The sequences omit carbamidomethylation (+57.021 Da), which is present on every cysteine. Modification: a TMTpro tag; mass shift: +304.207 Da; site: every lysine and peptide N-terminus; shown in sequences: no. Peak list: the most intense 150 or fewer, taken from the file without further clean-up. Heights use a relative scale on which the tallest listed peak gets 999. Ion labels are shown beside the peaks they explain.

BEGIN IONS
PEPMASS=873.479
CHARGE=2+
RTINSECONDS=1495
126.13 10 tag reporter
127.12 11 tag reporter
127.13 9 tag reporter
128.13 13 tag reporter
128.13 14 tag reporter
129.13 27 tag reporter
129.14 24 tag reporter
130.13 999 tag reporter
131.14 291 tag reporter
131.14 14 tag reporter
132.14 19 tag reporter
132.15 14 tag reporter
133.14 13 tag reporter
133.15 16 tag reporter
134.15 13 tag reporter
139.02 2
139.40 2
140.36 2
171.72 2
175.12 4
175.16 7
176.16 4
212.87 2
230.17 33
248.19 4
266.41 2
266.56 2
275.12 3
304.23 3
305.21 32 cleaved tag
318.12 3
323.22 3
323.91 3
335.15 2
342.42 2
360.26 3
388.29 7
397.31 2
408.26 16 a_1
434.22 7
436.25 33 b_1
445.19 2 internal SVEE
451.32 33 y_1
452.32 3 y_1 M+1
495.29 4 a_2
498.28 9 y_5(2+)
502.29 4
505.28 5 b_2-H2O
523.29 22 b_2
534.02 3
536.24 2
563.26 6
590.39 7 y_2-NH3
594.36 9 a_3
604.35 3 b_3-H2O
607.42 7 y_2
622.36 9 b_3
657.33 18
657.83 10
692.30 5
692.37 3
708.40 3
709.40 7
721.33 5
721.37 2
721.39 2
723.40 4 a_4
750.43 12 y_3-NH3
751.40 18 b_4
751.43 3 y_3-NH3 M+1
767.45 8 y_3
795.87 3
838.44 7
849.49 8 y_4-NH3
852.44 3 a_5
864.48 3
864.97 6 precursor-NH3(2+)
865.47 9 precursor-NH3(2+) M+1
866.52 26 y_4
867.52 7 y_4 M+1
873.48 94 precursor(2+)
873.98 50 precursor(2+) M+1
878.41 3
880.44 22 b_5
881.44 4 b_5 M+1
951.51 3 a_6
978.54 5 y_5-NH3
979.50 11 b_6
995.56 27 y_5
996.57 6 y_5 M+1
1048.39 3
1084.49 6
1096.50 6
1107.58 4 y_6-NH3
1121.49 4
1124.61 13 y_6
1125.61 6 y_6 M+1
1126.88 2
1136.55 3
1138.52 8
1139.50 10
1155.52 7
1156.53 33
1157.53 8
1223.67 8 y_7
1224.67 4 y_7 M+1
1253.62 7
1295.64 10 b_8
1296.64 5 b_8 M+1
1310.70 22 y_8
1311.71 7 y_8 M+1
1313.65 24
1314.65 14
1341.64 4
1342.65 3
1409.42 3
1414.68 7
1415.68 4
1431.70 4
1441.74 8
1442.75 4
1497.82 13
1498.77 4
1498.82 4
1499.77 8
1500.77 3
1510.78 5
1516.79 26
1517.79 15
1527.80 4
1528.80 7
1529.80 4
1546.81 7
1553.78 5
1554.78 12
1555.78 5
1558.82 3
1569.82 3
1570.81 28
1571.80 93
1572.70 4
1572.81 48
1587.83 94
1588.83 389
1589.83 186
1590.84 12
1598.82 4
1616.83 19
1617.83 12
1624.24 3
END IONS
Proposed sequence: MSVEEVCRK
Confidence: high, 99%
Also possible: none found
Modified residues: only the fixed ones; Calculated mass: 1744.9461 Da; Explained intensity: 60%; Bond coverage: 8 of 8; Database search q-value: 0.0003; Protein: Sodium/potassium-transporting ATPase subunit alpha-3 (Atp1a3, P06687); Residues: 36-44; Measured neutral mass: 1744.943 Da; Stretches of unproven order: none

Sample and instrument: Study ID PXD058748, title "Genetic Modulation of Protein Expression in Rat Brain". The biological source of the sample is Rattus norvegicus. Experimental condition: material: whole brain. Cleaved with trypsin. Precursors were fragmented using HCD; instrument: Orbitrap Fusion.